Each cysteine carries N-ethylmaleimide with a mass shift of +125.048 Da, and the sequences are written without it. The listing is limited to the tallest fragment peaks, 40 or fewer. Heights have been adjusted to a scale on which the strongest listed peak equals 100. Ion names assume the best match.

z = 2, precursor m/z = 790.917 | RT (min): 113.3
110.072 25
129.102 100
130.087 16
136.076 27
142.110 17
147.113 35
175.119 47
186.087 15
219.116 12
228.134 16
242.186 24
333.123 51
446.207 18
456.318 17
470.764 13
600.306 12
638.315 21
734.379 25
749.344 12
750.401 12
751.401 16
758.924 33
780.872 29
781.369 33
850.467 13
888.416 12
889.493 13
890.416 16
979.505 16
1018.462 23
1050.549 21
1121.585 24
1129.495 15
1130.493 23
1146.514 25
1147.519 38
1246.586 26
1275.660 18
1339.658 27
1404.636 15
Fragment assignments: y1-H2O 129.10, y1-NH3 130.09, y1 147.11, b2 242.19, y6 638.32, y14 2+ 734.38, y7 751.40, p-CH4SO 2+ 758.92, y8 850.47, y9 979.51, y10 1050.55, y11 1121.59, y13-CH4SO 1275.66, y13 1339.66
Peptide candidates:
* LKAM(+15.99)AAEVIGTFGEK, probability 99%
Modified residues: oxidation on M4; Monoisotopic mass: 1579.8280 Da; Share of listed intensity explained: 41%; Cleavages seen: 9 of 14; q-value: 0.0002; Measured neutral mass: 1579.819 Da; Stretches of unproven order: A3-M4, G10-E14

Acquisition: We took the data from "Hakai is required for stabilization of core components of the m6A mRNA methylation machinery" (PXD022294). The sample material stems from Drosophila melanogaster. Peptides were generated by digestion with trypsin. Spectra from Q Exactive Plus, fragmentation method HCD.